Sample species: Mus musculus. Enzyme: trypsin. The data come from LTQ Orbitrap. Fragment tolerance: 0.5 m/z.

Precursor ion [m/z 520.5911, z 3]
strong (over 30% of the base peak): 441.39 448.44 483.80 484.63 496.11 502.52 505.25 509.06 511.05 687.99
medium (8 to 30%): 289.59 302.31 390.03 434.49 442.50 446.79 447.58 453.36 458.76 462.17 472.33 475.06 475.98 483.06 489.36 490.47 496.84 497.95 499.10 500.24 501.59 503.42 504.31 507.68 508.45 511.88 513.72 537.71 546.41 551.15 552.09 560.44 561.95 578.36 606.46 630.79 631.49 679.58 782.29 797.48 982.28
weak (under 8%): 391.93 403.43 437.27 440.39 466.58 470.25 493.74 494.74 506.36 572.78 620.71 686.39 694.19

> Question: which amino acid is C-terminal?
Arginine, R.

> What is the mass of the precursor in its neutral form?
From (m/z − 1.00728) × 3 we get 1558.751 Da.

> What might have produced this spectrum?
GQNHNVQGFHPYR[+6.0201]
Estimated probability: 0.99

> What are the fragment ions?
390.03,b7(2+)
391.93,y6(2+)
437.27,b4
441.39,y3
442.50,y3 isotope
505.25,y8(2+)
551.15,b5
560.44,b10(2+)
578.36,y4
630.79,y10(2+)
687.99,y11(2+)
782.29,y6
982.28,b9